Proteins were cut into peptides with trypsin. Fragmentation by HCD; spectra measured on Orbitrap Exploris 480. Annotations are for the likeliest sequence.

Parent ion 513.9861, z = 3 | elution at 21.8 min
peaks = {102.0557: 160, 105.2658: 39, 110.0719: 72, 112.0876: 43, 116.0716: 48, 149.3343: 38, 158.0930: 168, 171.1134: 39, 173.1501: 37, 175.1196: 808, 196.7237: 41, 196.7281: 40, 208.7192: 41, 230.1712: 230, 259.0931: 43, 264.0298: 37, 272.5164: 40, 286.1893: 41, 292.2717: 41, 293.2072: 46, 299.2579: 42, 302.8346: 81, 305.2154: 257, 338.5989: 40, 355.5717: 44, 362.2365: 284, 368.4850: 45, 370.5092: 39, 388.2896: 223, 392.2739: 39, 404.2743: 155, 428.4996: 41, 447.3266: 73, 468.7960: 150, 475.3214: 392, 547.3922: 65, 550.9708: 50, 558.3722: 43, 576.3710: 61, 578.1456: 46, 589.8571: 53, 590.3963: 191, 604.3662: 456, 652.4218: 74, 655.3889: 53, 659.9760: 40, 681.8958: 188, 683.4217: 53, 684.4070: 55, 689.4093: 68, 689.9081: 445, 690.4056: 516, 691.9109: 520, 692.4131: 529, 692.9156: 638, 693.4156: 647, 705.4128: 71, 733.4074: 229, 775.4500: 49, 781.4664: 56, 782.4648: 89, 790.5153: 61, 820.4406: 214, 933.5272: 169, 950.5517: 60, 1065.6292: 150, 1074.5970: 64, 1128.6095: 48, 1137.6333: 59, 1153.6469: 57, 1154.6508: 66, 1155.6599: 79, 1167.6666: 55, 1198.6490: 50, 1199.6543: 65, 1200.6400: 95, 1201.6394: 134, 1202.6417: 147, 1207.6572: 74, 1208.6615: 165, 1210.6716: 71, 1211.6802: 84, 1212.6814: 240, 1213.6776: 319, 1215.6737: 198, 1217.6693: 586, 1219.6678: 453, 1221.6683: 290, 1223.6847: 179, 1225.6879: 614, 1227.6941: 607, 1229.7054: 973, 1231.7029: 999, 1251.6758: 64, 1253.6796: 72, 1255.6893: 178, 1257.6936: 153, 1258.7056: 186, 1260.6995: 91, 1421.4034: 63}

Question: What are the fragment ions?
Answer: y1 = 175.12; b3 = 604.37; b2 = 475.32; b1 = 362.24; intact tag = 305.22; b4 = 733.41; b5 = 820.44; y2-NH3 = 590.40; b6 = 933.53; y1-NH3 = 158.09; imm(E) = 102.06; y4²⁺ = 404.27; y6 = 1065.63; y5²⁺ = 468.80; a2 = 447.33; a4 = 705.41; y4-NH3 = 790.52; a3 = 576.37; y7²⁺ = 589.86; b7²⁺ = 683.42; imm(R-NH3) = 112.09

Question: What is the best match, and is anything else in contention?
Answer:
1. [TMTpro]-GIEESLK[TMTpro]R (confidence 0.99)

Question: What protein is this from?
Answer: Hydroxyacyl-coenzyme A dehydrogenase, mitochondrial (Hadh, Q61425), residues 69 to 76.